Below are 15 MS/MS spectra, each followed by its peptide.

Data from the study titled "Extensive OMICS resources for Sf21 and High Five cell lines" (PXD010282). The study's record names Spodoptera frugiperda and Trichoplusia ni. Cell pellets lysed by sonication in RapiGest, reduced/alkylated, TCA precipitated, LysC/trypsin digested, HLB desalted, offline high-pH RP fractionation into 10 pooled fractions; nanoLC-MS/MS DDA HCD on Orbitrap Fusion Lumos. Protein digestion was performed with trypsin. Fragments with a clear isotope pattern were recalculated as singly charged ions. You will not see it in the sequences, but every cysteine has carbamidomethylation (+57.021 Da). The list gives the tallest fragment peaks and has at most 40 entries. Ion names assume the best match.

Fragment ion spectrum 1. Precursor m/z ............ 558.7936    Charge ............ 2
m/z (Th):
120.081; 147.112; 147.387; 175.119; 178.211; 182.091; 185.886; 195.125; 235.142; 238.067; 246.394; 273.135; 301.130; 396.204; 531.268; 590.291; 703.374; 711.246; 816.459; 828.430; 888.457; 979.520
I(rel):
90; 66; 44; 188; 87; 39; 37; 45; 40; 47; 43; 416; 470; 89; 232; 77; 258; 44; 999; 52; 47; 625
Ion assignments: y1 175.119, y5 590.291, y6 703.374, y7 816.459, y8 979.520, b2 301.130, b3-H2O 396.204, a2 273.135
Rank 1: HYILATQDR, probability 0.99
Monoisotopic mass: 1115.5724 Da
Precursor error: +0.3 ppm
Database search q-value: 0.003
Neutral mass: 1115.573 Da
Residues whose order the peaks leave open: A5-D8

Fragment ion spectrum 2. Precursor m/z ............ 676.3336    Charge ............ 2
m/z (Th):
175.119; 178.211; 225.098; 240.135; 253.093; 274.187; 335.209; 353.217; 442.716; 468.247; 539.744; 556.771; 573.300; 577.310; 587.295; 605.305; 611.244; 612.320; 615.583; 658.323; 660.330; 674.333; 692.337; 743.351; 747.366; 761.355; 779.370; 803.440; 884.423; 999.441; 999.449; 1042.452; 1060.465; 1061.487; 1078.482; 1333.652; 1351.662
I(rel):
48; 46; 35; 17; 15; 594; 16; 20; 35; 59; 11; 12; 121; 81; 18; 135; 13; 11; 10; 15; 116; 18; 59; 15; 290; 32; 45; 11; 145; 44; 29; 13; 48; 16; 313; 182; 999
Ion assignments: y1 175.119, y2 274.187, y5 573.300, y6 660.330, y7 747.366, y8 884.423, y8²⁺ 442.716, y9 999.449, y10²⁺ 556.771, b2 240.135, b3 353.217, b4 468.247, b5 605.305, b6 692.337, b7 779.370, b10 1078.482, b10²⁺ 539.744, b3-H2O 335.209, b5-H2O 587.295, b6-H2O 674.333, b7-H2O 761.355, b10-H2O 1060.465, a5 577.310, precursor 1351.662, internal HS 225.098, internal DH 253.093
Rank 1: [Gln->pyro-Glu]-QKLDHSSPSDVR, probability 0.99
Monoisotopic mass: 1350.6528 Da
Precursor error: -0.1 ppm
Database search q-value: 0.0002
Protein: Serine protease K12H4.7 (LOC113496074, A0A7E5VRR0)
Protein's organism: Trichoplusia ni
Neutral mass: 1350.653 Da
Residues whose order the peaks leave open: Q1-K2, P8-D10

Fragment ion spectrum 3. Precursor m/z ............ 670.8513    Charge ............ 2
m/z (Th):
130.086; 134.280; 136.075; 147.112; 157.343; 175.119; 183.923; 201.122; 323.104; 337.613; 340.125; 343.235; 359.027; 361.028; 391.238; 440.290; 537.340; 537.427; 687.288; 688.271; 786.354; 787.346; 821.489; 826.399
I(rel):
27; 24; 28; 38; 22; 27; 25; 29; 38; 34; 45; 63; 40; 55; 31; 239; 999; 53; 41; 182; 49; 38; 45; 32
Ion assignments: y1 147.112, y3 343.235, y4 440.290, y5 537.340, y8 821.489, y1-NH3 130.086, b3-NH3 340.125, b6-H2O 687.288, b6-NH3 688.271, b7-H2O 786.354, b7-NH3 787.346, internal VPPP 391.238, Imm-Y 136.075
Rank 1: QNNYNAVPPPVK, probability 0.90
Monoisotopic mass: 1339.6884 Da
Precursor error: -0.3 ppm
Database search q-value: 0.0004
Protein: Cell division cycle and apoptosis regulator protein 1-like (LOC113500549, A0A7E5W9M1)
Protein's organism: Trichoplusia ni
Neutral mass: 1339.688 Da
Residues whose order the peaks leave open: Q1-Y4, N5-V7, P10-V11

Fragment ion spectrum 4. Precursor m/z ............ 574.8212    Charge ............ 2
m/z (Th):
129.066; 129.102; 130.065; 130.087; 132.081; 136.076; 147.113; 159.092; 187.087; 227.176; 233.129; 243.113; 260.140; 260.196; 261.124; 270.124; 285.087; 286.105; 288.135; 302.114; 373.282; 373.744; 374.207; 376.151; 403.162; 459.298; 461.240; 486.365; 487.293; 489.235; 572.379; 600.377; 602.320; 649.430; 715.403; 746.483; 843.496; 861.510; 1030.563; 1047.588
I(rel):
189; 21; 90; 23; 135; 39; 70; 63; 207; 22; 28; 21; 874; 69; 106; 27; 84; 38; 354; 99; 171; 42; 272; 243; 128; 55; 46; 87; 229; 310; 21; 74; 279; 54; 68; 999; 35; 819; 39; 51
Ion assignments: y1 147.113, y2 260.196, y3 373.282, y4 486.365, y5 649.430, y6 746.483, y6²⁺ 373.744, y7 861.510, y8 1047.588, b2 288.135, b3 403.162, y1-H2O 129.102, y1-NH3 130.087, y7-H2O 843.496, y8-NH3 1030.563, b2-H2O 270.124, a2 260.140, internal II 227.176, internal PY-CO 233.129, internal PY 261.124, internal WD 302.114, internal PYI 374.207, internal DPY 376.151, internal PYII 487.293, internal DPYI 489.235, internal PYIII 600.377, Imm-Y 136.076, Imm-W 159.092
Rank 1: TWDPYIIIK, probability 0.99
Monoisotopic mass: 1147.6277 Da
Precursor error: +0.1 ppm
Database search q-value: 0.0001
Neutral mass: 1147.628 Da
Residues whose order the peaks leave open: none

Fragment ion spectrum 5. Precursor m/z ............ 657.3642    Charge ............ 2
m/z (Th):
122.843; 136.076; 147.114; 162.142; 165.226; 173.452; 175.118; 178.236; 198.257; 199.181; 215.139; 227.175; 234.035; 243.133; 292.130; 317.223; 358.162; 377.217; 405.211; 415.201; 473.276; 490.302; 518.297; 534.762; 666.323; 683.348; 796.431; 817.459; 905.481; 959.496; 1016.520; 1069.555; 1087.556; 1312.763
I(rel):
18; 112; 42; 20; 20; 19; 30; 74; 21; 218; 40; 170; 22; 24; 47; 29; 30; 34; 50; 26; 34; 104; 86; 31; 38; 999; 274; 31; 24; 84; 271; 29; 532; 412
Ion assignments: y1 175.118, y6 683.348, y7 796.431, y8 959.496, y9 1016.520, y10 1087.556, b2 227.175, b5 518.297, y6-NH3 666.323, a2 199.181, a5 490.302, internal AGY 292.130, internal LAGY 405.211, Imm-Y 136.076
Rank 1: LLAGYLPPNAER, probability 0.99
Monoisotopic mass: 1312.7139 Da
Precursor error: -0.1 ppm
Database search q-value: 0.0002
Neutral mass: 1312.714 Da
Residues whose order the peaks leave open: P7-E11

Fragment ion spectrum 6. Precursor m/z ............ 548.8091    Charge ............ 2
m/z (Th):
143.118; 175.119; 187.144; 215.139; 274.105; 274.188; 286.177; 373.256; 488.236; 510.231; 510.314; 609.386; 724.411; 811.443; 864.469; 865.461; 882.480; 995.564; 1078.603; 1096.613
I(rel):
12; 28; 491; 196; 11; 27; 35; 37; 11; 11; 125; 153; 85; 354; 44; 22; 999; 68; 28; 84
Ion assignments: y1 175.119, y2 274.188, y3 373.256, y4 510.314, y5 609.386, y6 724.411, y7 811.443, y8 882.480, y9 995.564, b2 215.139, b3 286.177, b5 488.236, y8-H2O 864.469, y8-NH3 865.461, a2 187.144, precursor 1096.613, internal ASD 274.105
Rank 1: TLASDVHVVR, probability 0.99
Monoisotopic mass: 1095.6037 Da
Precursor error: -0.0 ppm
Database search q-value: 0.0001
Neutral mass: 1095.604 Da
Residues whose order the peaks leave open: none

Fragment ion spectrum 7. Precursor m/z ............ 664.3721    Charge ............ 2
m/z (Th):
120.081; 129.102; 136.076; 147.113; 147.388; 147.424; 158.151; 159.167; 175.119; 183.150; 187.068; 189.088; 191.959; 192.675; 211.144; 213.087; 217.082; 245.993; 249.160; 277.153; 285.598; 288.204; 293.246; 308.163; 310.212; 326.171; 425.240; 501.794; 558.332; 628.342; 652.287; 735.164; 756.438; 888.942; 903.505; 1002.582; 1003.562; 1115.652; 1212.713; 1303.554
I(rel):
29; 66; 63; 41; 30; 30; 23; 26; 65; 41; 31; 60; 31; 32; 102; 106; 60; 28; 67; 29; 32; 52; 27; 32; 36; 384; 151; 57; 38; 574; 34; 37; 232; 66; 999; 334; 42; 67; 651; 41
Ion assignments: y1 175.119, y2 288.204, y5 628.342, y6 756.438, y7 903.505, y8 1002.582, y8²⁺ 501.794, y9 1115.652, y9²⁺ 558.332, y10 1212.713, b2 213.087, b3 326.171, b4 425.240, b3-H2O 308.163, internal PL-CO 183.150, internal PL 211.144, internal PLV 310.212, Imm-F 120.081
Rank 1: DPLVFKPNELR, probability 0.99
Monoisotopic mass: 1326.7296 Da
Precursor error: +0.0 ppm
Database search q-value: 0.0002
Neutral mass: 1326.730 Da
Residues whose order the peaks leave open: P7-E9

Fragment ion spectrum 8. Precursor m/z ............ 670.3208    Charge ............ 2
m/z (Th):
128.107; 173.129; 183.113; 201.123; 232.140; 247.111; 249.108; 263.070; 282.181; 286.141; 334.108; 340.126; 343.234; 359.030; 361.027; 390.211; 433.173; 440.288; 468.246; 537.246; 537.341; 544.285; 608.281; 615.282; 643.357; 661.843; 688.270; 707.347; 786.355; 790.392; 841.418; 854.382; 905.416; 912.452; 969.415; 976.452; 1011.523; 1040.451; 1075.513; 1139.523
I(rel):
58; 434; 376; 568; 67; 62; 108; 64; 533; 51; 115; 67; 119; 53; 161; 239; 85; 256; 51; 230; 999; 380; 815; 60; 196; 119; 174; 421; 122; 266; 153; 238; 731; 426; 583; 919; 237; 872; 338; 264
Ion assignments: y2 232.140, y4 390.211, y5 537.246, y6 608.281, y7 707.347, y8 854.382, y9 969.415, y10 1040.451, y11 1139.523, b2 201.123, y6-CH4SO 544.285, y7-CH4SO 643.357, y8-CH4SO 790.392, y9-CH4SO 905.416, y10-CH4SO 976.452, b2-H2O 183.113, b3-H2O 282.181, b5-H2O 468.246, b6-H2O 615.282, a2 173.129, internal M[Oxidation]V 247.111, internal DM[Oxidation] 263.070, internal VAD 286.141, internal ADM[Oxidation] 334.108, internal VADM[Oxidation] 433.173
Rank 1: VTVADM[Oxidation]VAM[Oxidation]GTGR, probability 0.99
Monoisotopic mass: 1338.6272 Da
Precursor error: -0.1 ppm
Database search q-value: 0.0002
Protein: Interferon-inducible double-stranded RNA-dependent protein kinase activator A homolog isoform X2 (LOC113498572, A0A7E5W1N8)
Protein's organism: Trichoplusia ni
Neutral mass: 1338.627 Da
Residues whose order the peaks leave open: V1-T2, G10-T11, G12-R13

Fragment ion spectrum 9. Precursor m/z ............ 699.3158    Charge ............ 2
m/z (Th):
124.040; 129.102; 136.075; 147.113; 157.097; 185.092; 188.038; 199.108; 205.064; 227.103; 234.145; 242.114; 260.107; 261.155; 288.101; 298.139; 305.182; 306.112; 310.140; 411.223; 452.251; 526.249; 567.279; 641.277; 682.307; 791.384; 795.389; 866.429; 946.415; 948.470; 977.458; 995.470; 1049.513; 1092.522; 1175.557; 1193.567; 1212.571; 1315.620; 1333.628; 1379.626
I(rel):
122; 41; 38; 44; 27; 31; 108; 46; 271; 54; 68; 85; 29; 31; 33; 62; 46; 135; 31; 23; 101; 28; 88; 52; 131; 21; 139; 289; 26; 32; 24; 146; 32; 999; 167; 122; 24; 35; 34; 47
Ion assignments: y1 147.113, y2 234.145, y3 305.182, y4 452.251, y5 567.279, y6 682.307, y7 795.389, y8 866.429, y9 995.470, y10 1092.522, y11 1193.567, b2 205.064, b3 306.112, y1-H2O 129.102, y9-H2O 977.458, y11-H2O 1175.557, b3-CH4SO 242.114, b3-H2O 288.101, internal TP 199.108, internal PE 227.103, internal PEA 298.139, internal PEAL 411.223, internal PEALD 526.249, internal PEALDD 641.277
Rank 1: GM[Oxidation]TPEALDDFASK, probability 0.99
Monoisotopic mass: 1396.6180 Da
Precursor error: -0.7 ppm
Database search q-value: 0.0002
Protein: Insulin-degrading enzyme (LOC113505516, A0A7E5WU41)
Protein's organism: Trichoplusia ni
Neutral mass: 1396.617 Da
Residues whose order the peaks leave open: G1-M2

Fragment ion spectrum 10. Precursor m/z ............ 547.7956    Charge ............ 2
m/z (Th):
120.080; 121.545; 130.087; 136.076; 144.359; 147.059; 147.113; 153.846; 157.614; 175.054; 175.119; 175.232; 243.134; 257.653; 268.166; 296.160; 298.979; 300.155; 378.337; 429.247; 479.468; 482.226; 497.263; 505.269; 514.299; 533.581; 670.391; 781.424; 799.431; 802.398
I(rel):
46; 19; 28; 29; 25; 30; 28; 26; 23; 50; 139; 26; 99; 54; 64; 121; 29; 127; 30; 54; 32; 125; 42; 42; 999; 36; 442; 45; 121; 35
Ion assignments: y1 175.119, y4 514.299, y6 670.391, y7 799.431, b3 296.160, b5 482.226, y7-H2O 781.424, a3 268.166, internal LE 243.134, internal LEG 300.155
Rank 1: [Gln->pyro-Glu]-QALEGVPLER, probability 0.99
Monoisotopic mass: 1093.5768 Da
Precursor error: -0.1 ppm
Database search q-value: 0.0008
Neutral mass: 1093.577 Da
Residues whose order the peaks leave open: Q1-L3, P7-E9

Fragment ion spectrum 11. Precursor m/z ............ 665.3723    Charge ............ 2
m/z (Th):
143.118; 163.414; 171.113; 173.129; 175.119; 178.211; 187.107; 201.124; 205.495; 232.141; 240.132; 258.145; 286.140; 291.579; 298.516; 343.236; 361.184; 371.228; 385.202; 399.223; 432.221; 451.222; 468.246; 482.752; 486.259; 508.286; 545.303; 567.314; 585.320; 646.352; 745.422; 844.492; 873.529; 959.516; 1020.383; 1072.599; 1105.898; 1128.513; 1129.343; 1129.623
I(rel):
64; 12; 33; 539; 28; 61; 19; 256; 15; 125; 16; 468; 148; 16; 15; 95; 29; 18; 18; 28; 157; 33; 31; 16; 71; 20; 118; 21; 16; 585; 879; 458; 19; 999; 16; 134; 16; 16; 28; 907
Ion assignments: y1 175.119, y2 232.141, y3 361.184, y4 432.221, y5 545.303, y6 646.352, y7 745.422, y8 844.492, y9 959.516, y10 1072.599, y11 1129.623, b2 201.124, b3 258.145, b4 371.228, b5 486.259, b6 585.320, b3-H2O 240.132, b5-H2O 468.246, b6-H2O 567.314, a2 173.129, a4 343.236, internal LG-CO 143.118, internal LG 171.113, internal GLD 286.140, internal LGLD 399.223
Rank 1: SLGLDVVTLAEGR, probability 0.99
Monoisotopic mass: 1328.7300 Da
Precursor error: +0.1 ppm
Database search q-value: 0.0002
Neutral mass: 1328.730 Da
Residues whose order the peaks leave open: S1-L2

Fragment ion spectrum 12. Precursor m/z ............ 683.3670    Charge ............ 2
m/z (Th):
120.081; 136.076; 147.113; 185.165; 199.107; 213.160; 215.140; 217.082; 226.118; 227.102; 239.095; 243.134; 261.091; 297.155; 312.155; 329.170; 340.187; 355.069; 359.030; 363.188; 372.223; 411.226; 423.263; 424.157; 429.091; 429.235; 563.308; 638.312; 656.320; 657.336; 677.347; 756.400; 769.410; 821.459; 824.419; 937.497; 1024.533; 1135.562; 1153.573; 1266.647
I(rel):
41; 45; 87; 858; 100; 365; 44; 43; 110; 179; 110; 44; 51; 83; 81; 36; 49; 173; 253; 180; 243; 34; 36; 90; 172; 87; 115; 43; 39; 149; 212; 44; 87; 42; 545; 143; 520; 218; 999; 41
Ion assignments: y1 147.113, y3 363.188, y5 563.308, y6 677.347, y7 824.419, y8 937.497, y9 1024.533, y10 1153.573, b2 213.160, b4 429.235, y10-H2O 1135.562, b4-H2O 411.226, a2 185.165, internal IE-CO 215.140, internal ES 217.082, internal IE 243.134, Imm-F 120.081
Rank 1: VIESLFNTVTDK, probability 0.99
Monoisotopic mass: 1364.7187 Da
Precursor error: +0.5 ppm
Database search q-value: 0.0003
Protein: UDP-glucose 6-dehydrogenase (LOC113507917, A0A7E5X0H5)
Protein's organism: Trichoplusia ni
Neutral mass: 1364.719 Da
Residues whose order the peaks leave open: V1-I2, T8-V9, T10-D11

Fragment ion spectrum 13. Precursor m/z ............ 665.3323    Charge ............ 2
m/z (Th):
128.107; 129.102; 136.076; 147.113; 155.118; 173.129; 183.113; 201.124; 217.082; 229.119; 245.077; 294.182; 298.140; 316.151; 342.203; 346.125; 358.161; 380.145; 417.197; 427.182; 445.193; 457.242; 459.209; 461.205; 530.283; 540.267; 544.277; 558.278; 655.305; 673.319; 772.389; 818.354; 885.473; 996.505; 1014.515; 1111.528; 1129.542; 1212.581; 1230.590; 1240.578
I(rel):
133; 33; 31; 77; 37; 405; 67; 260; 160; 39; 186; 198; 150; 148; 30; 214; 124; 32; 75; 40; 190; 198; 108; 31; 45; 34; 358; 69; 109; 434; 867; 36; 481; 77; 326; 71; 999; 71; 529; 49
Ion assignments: y1 147.113, y2 294.182, y3 457.242, y4 544.277, y5 673.319, y6 772.389, y7 885.473, y8 1014.515, y9 1129.542, y10 1230.590, b2 201.124, b3 316.151, b4 445.193, b5 558.278, y1-H2O 129.102, y5-H2O 655.305, y8-H2O 996.505, y9-H2O 1111.528, y10-H2O 1212.581, b2-H2O 183.113, b3-H2O 298.140, b4-H2O 427.182, b5-H2O 540.267, a2 173.129, a4 417.197, a5 530.283, internal TD 217.082, internal VE 229.119, internal DE 245.077, internal EIV 342.203, internal TDE 346.125, internal DEI 358.161, internal ESY 380.145, internal TDEI 459.209, Imm-Y 136.076
Rank 1: VTDEIVESYFK, probability 0.99
Monoisotopic mass: 1328.6500 Da
Precursor error: +0.0 ppm
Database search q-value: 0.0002
Protein: Tryptophan--tRNA ligase, cytoplasmic (LOC113498613, A0A7E5W1V2)
Protein's organism: Trichoplusia ni
Neutral mass: 1328.650 Da
Residues whose order the peaks leave open: none

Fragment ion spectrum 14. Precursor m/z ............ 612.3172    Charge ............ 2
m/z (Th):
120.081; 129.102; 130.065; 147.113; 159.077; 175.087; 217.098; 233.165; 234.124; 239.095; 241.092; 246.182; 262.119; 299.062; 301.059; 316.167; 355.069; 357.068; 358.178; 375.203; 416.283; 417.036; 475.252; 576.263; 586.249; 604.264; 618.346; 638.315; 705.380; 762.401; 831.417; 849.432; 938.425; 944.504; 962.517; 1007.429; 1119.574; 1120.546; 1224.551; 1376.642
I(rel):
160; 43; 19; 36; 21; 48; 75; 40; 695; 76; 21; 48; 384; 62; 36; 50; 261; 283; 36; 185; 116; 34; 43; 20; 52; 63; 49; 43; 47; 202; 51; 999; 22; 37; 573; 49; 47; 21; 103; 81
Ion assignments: y1 147.113, y2 246.182, y4 416.283, y6 618.346, y7 705.380, y8 762.401, y9 849.432, y10 962.517, b2 262.119, b3 375.203, y1-H2O 129.102, y9-H2O 831.417, y10-H2O 944.504, b3-NH3 358.178, a2 234.124, Imm-F 120.081
Rank 1: NFISGSSDGLVK, probability 0.99
Monoisotopic mass: 1222.6194 Da
Precursor error: +0.4 ppm
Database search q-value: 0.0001
Protein: Gem-associated protein 5-like (LOC113507272, A0A7E5WYK4)
Protein's organism: Trichoplusia ni
Neutral mass: 1222.620 Da
Residues whose order the peaks leave open: N1-F2, S7-D8, G9-L10

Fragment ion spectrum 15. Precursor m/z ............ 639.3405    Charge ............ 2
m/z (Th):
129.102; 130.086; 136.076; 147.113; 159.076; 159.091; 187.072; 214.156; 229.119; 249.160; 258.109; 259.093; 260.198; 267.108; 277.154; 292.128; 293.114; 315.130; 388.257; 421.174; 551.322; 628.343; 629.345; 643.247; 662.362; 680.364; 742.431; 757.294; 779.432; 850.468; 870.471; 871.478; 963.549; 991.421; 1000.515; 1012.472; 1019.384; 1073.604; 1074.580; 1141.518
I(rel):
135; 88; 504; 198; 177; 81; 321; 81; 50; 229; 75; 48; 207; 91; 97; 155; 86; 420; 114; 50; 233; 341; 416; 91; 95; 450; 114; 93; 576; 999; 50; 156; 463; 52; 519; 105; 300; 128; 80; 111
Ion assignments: y1 147.113, y2 260.198, y3 388.257, y4 551.322, y5 680.364, y6 779.432, y7 850.468, y8 963.549, b2 187.072, b3 315.130, y1-H2O 129.102, y1-NH3 130.086, y9-H2O 1073.604, y9-NH3 1074.580, a2 159.076, internal VE 229.119, internal EQ 258.109, internal YQ 292.128, internal EY 293.114, internal EYQ 421.174, Imm-Y 136.076
Rank 1: GEQLAVEYQIK, probability 0.99
Monoisotopic mass: 1276.6663 Da
Precursor error: +0.1 ppm
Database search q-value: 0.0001
Neutral mass: 1276.666 Da
Residues whose order the peaks leave open: G1-E2